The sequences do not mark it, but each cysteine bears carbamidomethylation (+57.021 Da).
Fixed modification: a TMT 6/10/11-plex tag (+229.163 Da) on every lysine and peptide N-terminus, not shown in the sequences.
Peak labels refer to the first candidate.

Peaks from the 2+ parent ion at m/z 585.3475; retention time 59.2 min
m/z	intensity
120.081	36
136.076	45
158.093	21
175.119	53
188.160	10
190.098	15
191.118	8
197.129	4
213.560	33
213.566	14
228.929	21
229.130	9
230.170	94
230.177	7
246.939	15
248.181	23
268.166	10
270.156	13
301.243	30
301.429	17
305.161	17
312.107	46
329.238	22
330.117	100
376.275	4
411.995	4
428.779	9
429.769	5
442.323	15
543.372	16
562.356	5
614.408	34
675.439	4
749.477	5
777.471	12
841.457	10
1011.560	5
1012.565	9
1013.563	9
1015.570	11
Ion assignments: 175.119 y1; 841.457 y7; 329.238 b1; 442.323 b2; 543.372 b3; 614.408 b4; 777.471 b5; 158.093 y1-NH3; 305.161 y2-NH3; 301.243 a1; 749.477 a5; 120.081 F immonium; 136.076 Y immonium; 230.170 whole tag
Ranked matches:
* VLTAYAFR - confident
Modified residues: only the fixed ones
Error: -0.2 ppm
Cleavages seen: 6 of 7
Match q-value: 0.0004

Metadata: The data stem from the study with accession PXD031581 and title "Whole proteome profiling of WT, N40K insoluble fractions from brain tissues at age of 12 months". Species of origin: Mus musculus. Conditions of this sample: run type: fraction series; material: hippocampus; time: 12 months of age; extract: RIPA-insoluble fraction (8 M urea, 2% SDS); tmt mix: wild type and N40K transgenic; fraction: 34. The proteins underwent trypsin digestion. Peptides were fragmented with HCD and the spectra were recorded on Q Exactive HF.